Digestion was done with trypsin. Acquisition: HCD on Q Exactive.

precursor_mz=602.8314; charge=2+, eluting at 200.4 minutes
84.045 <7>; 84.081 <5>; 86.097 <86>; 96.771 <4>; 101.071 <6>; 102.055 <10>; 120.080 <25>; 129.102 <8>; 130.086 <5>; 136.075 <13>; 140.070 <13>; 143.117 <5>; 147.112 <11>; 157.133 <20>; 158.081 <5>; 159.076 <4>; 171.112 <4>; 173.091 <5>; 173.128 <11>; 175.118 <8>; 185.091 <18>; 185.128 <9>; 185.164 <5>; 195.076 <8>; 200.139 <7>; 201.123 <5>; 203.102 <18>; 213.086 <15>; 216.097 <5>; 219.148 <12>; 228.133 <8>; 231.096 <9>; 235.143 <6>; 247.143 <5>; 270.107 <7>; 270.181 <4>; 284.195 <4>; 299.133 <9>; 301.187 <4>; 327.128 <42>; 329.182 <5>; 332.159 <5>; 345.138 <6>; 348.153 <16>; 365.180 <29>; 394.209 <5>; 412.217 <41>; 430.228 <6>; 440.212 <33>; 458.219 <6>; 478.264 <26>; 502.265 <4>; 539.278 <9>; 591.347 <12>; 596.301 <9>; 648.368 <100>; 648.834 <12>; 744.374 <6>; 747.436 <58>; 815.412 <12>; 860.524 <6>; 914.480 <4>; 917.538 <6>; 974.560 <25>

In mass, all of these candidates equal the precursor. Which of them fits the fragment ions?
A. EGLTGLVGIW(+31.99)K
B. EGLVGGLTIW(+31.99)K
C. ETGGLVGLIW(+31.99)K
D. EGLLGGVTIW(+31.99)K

Candidate C.

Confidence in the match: 0.90
Fragment matches: 147.11 is y1, 365.18 is y2, 478.26 is y3, 591.35 is y4, 648.37 is y5, 747.44 is y6, 860.52 is y7, 917.54 is y8, 974.56 is y9, 231.10 is b2, 345.14 is b4, 458.22 is b5, 129.10 is y1-H2O, 130.09 is y1-NH3, 348.15 is y2-NH3, 213.09 is b2-H2O, 270.11 is b3-H2O, 327.13 is b4-H2O, 440.21 is b5-H2O, 539.28 is b6-H2O, 596.30 is b7-H2O, 102.06 is a1, 203.10 is a2, 430.23 is a5, 143.12 is int. GL-CO, 159.08 is int. TG, 171.11 is int. GL, 216.10 is int. TGG, 228.13 is int. GGL, 270.18 is int. GLV, 284.20 is int. GLI, 329.18 is int. TGGL, 332.16 is int. IW(+31.99), 502.27 is int. GLIW(+31.99), 84.05 is imm. E-H2O, 84.08 is imm. K-NH3, 86.10 is imm. L/I